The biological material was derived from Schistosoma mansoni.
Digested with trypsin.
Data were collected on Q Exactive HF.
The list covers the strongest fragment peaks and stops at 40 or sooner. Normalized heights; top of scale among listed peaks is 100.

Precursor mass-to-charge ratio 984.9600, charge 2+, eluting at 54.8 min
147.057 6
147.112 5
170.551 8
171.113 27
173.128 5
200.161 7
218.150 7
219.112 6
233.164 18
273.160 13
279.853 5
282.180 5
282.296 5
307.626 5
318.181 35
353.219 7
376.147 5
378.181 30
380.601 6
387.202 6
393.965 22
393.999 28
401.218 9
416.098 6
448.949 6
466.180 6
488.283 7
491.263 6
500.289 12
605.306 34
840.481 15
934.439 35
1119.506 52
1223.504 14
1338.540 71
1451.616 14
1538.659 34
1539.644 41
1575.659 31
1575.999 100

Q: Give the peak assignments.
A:
147.112	y1+ +K
218.150	y2+ +A
378.181	y3+ +C[+57.0215]
491.263	y4+ +L
605.306	y5+ +N
934.439	y8+ +SNQ
1223.504	y10+ +C[+57.0215]E
1338.540	y11+ +D
1451.616	y12+ +I
1538.659	y13+ +S
171.113	b2+ +VA
318.181	b3+ +F
500.289	b5-H2O+
219.112	internal AF

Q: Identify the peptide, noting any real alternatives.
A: VAFISIDC[+57.0215]ESNQNLC[+57.0215]AK (confident)